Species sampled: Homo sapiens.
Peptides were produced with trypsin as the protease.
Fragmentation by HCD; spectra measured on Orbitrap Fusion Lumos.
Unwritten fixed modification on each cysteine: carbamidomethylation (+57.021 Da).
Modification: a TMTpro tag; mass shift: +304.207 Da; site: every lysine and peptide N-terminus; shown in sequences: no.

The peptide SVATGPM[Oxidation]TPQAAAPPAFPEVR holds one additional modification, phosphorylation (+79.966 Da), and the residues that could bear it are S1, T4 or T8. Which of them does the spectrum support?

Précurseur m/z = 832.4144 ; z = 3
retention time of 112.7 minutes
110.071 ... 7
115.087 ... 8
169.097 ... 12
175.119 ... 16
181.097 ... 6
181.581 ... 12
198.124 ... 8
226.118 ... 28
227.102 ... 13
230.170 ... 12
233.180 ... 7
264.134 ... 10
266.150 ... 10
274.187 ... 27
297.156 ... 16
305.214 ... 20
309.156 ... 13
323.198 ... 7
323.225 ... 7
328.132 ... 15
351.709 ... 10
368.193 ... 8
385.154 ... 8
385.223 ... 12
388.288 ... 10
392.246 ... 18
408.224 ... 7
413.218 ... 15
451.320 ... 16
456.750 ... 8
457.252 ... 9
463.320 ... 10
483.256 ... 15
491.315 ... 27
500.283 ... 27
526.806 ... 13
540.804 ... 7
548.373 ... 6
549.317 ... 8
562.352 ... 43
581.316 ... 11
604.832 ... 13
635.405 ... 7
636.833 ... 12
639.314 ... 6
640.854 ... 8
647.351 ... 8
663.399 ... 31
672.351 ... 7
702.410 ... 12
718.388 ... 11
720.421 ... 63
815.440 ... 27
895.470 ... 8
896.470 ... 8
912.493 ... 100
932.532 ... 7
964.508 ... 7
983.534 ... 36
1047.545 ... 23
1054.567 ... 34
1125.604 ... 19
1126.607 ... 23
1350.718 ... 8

Placement on T8 fits b4 at 663.399, b5 at 720.421 and b7 at 964.508; placement on T4 does not. Ion(s) b3 at 562.352, b4 at 663.399 and b5 at 720.421: match for T8, no match for S1. The modification resides on T8; written in full, SVATGPM[Oxidation]T[Phospho]PQAAAPPAFPEVR.

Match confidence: 99%
Peak identities:
* 169.097 = int. AP
* 175.119 = y1
* 198.124 = int. PQ-CO
* 226.118 = int. PQ
* 227.102 = int. PE
* 266.150 = int. APP
* 274.187 = y2
* 297.156 = int. PQA
* 305.214 = whole tag
* 368.193 = int. PQAA
* 385.223 = y3-H2O
* 392.246 = b1
* 408.224 = y7(2+)
* 413.218 = int. PPAF
* 456.750 = y8(2+)
* 457.252 = y8(2+) iso1
* 463.320 = a2
* 483.256 = y4-NH3
* 491.315 = b2
* 500.283 = y4
* 562.352 = b3
* 635.405 = a4
* 639.314 = int. PPAFPE
* 647.351 = y5
* 663.399 = b4
* 702.410 = b5-H2O
* 718.388 = y6
* 720.421 = b5
* 815.440 = y7
* 895.470 = y8-NH3
* 896.470 = y8-NH3 iso1
* 912.493 = y8
* 964.508 = b7
* 983.534 = y9
* 1047.545 = b8-H3PO4
* 1054.567 = y10
* 1125.604 = y11
* 1126.607 = y11 iso1
* 1350.718 = y13